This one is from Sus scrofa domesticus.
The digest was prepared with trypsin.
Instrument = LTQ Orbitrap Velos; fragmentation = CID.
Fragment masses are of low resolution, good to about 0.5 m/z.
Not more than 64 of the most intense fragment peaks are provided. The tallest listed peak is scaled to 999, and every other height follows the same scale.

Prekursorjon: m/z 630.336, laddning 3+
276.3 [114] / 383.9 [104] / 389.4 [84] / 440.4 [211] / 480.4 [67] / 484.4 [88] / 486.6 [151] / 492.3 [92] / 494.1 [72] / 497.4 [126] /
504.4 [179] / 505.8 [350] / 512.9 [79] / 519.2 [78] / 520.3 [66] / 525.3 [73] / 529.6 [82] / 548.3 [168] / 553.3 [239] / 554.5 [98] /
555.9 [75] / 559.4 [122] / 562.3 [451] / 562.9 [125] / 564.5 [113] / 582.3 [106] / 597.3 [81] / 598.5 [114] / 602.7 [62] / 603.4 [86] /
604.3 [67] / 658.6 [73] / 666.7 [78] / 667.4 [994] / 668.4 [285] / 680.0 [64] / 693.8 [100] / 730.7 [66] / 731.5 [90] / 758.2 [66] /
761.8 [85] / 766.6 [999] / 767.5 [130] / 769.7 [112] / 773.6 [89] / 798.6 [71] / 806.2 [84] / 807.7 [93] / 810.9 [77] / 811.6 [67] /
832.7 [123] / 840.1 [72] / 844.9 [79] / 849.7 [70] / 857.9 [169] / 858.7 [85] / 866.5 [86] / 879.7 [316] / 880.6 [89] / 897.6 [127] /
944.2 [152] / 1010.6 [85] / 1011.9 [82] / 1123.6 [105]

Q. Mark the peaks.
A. 276.3 [y2]; 383.9 [y6^2]; 389.4 [y3]; 440.4 [b9-H2O^2 or y7^2]; 504.4 [y4]; 505.8 [b10^2]; 553.3 [b4-NH3 or b11-H2O^2]; 562.3 [b11^2]; 667.4 [y5]; 668.4 [y5+i]; 693.8 [b13^2]; 766.6 [y6]; 767.5 [y6+i]; 807.7 [b15^2]; 857.9 [b16^2]; 879.7 [y7]; 880.6 [y7+i]; 897.6 [b9]; 1010.6 [b10]; 1123.6 [b11]

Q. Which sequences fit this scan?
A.
1. SYYRGAAGALLVYDITR (confident, 99%)

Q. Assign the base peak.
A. m/z 766.6 is labelled y6, which refers to the last 6 residues (VYDITR), charge 1+.

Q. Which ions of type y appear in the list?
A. y2, y3, y4, y5, y6 and y7.

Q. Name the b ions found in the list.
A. b9, b10, b11, b13, b15 and b16.